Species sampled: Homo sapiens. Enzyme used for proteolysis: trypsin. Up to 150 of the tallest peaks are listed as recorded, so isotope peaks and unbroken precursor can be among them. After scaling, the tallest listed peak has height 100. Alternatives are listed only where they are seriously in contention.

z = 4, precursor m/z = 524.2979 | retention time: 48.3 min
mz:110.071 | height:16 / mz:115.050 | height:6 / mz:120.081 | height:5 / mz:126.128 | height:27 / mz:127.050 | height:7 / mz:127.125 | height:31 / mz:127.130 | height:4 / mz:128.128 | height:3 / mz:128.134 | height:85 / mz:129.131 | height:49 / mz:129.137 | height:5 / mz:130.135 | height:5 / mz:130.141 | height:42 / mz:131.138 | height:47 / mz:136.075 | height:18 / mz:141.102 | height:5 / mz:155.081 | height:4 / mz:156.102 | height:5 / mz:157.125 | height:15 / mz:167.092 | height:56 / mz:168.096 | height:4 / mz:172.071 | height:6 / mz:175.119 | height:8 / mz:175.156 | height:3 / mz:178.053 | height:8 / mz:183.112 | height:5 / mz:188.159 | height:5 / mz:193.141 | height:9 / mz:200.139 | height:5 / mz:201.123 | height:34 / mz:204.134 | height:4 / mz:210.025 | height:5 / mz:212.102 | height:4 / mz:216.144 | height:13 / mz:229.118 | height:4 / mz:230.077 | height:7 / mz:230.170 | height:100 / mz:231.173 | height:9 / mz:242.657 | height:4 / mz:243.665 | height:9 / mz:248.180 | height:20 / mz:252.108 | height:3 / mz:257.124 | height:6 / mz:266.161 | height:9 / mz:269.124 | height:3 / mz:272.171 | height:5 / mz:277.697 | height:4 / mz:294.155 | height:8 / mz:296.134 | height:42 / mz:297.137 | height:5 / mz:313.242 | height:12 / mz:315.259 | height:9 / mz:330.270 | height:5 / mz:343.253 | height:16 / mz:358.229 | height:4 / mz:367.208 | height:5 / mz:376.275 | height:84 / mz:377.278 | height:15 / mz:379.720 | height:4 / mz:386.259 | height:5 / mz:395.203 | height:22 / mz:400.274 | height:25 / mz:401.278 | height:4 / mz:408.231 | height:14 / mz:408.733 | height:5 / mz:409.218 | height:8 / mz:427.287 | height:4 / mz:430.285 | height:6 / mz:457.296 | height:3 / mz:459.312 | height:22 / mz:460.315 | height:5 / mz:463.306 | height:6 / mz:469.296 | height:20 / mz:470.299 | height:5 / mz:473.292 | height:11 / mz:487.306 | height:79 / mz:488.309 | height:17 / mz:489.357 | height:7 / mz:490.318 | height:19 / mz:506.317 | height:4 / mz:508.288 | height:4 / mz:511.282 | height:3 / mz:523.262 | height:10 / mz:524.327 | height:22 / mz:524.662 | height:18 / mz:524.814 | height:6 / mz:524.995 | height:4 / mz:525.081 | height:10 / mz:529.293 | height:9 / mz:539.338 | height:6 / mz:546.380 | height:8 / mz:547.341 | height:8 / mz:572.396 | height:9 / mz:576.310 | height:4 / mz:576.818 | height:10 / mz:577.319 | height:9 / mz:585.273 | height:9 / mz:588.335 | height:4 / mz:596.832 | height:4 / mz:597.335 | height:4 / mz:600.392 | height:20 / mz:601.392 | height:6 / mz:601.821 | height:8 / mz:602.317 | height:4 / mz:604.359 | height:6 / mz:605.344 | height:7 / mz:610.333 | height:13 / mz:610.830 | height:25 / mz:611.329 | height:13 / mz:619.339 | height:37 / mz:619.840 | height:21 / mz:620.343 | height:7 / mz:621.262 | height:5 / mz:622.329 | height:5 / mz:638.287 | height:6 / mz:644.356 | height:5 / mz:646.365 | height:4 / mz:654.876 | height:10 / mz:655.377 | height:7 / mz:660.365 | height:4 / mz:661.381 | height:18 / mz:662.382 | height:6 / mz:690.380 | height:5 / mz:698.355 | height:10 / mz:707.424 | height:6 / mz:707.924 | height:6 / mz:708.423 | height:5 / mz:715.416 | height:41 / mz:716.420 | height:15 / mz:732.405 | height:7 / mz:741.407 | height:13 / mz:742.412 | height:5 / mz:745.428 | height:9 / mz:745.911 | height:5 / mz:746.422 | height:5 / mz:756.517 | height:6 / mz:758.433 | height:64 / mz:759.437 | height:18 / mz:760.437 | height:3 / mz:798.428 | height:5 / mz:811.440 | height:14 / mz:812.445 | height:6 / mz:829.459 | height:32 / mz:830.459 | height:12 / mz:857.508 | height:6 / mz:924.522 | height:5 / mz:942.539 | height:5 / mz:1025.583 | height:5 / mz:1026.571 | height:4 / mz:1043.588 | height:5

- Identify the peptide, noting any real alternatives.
  (+229.16)-IGSLDNITH(+57.02)VPGGGNK(+229.16)
How sure: good

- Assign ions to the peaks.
  376.28 (y1), 490.32 (y2), 547.34 (y3), 604.36 (y4), 661.38 (y5), 758.43 (y6), 379.72 (y6++), 857.51 (y7), 576.82 (y9++), 690.38 (y11++), 343.25 (b1), 400.27 (b2), 487.31 (b3), 600.39 (b4), 715.42 (b5), 829.46 (b6), 942.54 (b7), 1043.59 (b8), 619.34 (b9++), 745.91 (b12++), 473.29 (y2-NH3), 644.36 (y5-NH3), 741.41 (y6-NH3), 469.30 (b3-H2O), 1025.58 (b8-H2O), 1026.57 (b8-NH3), 610.33 (b9-H2O++), 610.83 (b9-NH3++), 660.37 (b10-NH3++), 315.26 (a1), 459.31 (a3), 572.40 (a4), 115.05 (internal-GG), 155.08 (internal-PG), 172.07 (internal-GN), 183.11 (internal-SL-H2O), 201.12 (internal-SL), 212.10 (internal-PGG), 229.12 (internal-LD), 230.08 (internal-DN), 266.16 (internal-H(+57.02)V-CO), 269.12 (internal-PGGG), 294.16 (internal-H(+57.02)V), 296.13 (internal-TH(+57.02)), 395.20 (internal-TH(+57.02)V), 409.22 (internal-ITH(+57.02)), 508.29 (internal-ITH(+57.02)V), 523.26 (internal-NITH(+57.02)), 110.07 (Imm-H), 230.17 (cleaved tag), 126.13 (tag reporter), 127.13 (tag reporter), 127.13 (tag reporter), 128.13 (tag reporter), 128.13 (tag reporter), 129.13 (tag reporter), 129.14 (tag reporter), 130.14 (tag reporter), 130.14 (tag reporter), 131.14 (tag reporter), 231.17 (cleaved tag M+1), 297.14 (internal-TH(+57.02) M+1), 377.28 (y1 M+1), 401.28 (b2 M+1), 460.32 (a3 M+1), 470.30 (b3-H2O M+1), 488.31 (b3 M+1), 577.32 (y9++ M+1), 601.39 (b4 M+1), 611.33 (b9-NH3++ M+1), 619.84 (b9++ M+1), 620.34 (b9++ M+2), 662.38 (y5 M+1), 716.42 (b5 M+1), 742.41 (y6-NH3 M+1), 759.44 (y6 M+1), 760.44 (y6 M+2), 830.46 (b6 M+1)

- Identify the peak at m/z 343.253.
  The ion b1 accounts for m/z 343.253: the first residue (I), charge 1+.

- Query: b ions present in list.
  b1, b2, b3, b4, b5, b6, b7, b8, b9 and b12.

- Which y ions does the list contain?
  y1, y2, y3, y4, y5, y6, y7, y9 and y11.